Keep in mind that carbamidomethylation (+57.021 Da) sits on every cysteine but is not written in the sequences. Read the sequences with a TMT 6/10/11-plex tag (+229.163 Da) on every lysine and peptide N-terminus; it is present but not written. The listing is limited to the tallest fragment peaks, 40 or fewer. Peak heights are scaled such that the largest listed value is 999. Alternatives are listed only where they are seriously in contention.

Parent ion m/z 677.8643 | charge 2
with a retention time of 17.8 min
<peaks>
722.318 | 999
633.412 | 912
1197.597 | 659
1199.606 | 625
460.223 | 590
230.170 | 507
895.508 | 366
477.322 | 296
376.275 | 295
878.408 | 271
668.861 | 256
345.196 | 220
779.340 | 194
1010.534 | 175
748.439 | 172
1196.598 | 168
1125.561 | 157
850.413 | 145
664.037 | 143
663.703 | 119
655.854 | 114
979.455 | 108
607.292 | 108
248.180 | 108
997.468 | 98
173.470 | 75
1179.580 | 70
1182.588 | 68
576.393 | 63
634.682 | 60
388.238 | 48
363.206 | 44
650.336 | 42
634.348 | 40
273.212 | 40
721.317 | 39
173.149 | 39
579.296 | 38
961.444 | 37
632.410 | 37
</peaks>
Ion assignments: 376.275 y1; 477.322 y2; 576.393 y3; 633.412 y4; 748.439 y5; 895.508 y6; 1010.534 y7; 345.196 b1; 460.223 b2; 607.292 b3; 722.318 b4; 779.340 b5; 878.408 b6; 979.455 b7; 961.444 b7-H2O; 579.296 a3; 850.413 a6; 668.861 prec-H2O 2+; 230.170 cleaved tag
Interpretation: DDFDGVTK
Probability correct: 99%
Molecular formula: C54[13C]8H97N11[15N]2O20
Bonds covered: 7 of 7
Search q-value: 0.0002
Protein match: Acetyl-CoA carboxylase-like protein (CTHT_0021690, G0S3L5)
Position in protein: 1835-1842
Species: Chaetomium thermophilum
Observed mass: 1353.714 Da

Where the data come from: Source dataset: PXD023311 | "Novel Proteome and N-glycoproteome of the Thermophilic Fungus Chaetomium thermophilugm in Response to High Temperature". The sample originates from Thermochaetoides thermophila. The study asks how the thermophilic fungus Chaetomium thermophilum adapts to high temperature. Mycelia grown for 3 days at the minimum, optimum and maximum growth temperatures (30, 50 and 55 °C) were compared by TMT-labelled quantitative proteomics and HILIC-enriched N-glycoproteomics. Recorded for this sample: strain: CGMCC 3.17990; material: mycelium; medium: CCM medium; time: 3 days growth; temperature: 30, 50 and 55 °C mixed in one TMT set; fraction: 3. Enzymatic digestion was performed using trypsin. The instrument in this experiment was Q Exactive Plus; ions were fragmented by HCD.